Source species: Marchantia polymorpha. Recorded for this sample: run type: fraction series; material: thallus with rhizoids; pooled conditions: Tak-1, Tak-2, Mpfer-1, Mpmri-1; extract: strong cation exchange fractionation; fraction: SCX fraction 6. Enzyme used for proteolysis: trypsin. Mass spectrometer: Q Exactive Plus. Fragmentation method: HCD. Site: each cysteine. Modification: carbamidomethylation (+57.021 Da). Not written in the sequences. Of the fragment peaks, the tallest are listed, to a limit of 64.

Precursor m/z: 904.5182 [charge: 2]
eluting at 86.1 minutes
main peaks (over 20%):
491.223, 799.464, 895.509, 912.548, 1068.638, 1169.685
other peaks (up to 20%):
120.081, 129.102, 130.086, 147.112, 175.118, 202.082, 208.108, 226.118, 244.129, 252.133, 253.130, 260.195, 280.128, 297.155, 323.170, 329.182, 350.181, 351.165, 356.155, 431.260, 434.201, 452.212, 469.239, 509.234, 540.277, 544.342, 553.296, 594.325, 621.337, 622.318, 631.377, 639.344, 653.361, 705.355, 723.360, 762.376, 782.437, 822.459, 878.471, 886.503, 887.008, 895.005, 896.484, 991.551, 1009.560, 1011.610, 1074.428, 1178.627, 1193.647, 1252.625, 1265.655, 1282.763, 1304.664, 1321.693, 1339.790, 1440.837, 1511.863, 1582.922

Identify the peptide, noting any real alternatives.
QPAATGLTGVLPASLGNLK
Confidence: 99%
Also possible: none

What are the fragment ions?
{"129.102": "y1-H2O", "130.086": "y1-NH3", "147.112": "y1", "208.108": "b2-H2O", "226.118": "b2", "244.129": "int(AAT)", "260.195": "y2", "280.128": "b3-NH3", "297.155": "b3", "329.182": "int(GLTG)", "350.181": "b4-H2O", "351.165": "b4-NH3", "431.260": "y4", "452.212": "b5-NH3", "469.239": "b5", "509.234": "b6-NH3", "540.277": "int(PASLGN)", "544.342": "y5", "621.337": "b7-H2O", "622.318": "b7-NH3", "631.377": "y6", "639.344": "b7", "723.360": "b8-NH3", "782.437": "y8-NH3", "799.464": "y8", "878.471": "b10-H2O", "895.509": "parent-H2O(2+)", "896.484": "b10", "912.548": "y9", "991.551": "b11-H2O", "1009.560": "b11", "1011.610": "y10", "1068.638": "y11", "1169.685": "y12", "1282.763": "y13", "1339.790": "y14", "1440.837": "y15", "1511.863": "y16", "1582.922": "y17"}

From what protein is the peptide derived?
Uncharacterized protein (AXG93_1774s1250, A0A176W3H7), residues 273 to 291.

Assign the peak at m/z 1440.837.
m/z: 1440.837 | Ion: y15 | Description: the last 15 residues (TGLTGVLPASLGNLK), charge 1+

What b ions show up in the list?
b2, b3, b5, b7, b10 and b11.

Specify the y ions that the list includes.
y1, y2, y4, y5, y6, y8, y9, y10, y11, y12, y13, y14, y15, y16 and y17.